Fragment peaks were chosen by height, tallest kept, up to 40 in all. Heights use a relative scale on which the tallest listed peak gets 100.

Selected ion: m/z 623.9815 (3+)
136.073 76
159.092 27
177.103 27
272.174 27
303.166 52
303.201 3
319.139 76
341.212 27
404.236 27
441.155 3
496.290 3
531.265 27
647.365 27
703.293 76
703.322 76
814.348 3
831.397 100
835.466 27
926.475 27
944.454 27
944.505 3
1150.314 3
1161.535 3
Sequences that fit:
* GFNILFAYIQGNNDQR 0.90
PTMs: none; Precursor error: +3.1 ppm; Intensity explained: 66%; Bond coverage: 5 of 15; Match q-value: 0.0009; Order not fixed by the main ion series: G1-N3, I4-Y8, G11-D14, Q15-R16
Marked peaks:
136.073	Imm-Y
177.103	a2+
303.166	y2+
319.139	b3+
341.212	int NIL
703.322	y6+
814.348	y7-NH3+
831.397	y7+
926.475	b8+
944.454	y8+
1161.535	y10-NH3+

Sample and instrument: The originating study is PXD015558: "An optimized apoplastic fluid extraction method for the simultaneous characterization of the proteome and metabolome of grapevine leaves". The sample was sourced from Vitis vinifera. Sample details: material: leaf apoplastic fluid; extract: apoplastic proteins, methanol/ammonium acetate precipitated, in-gel trypsin digest. The digestion used trypsin. Instrument of acquisition: TripleTOF 6600.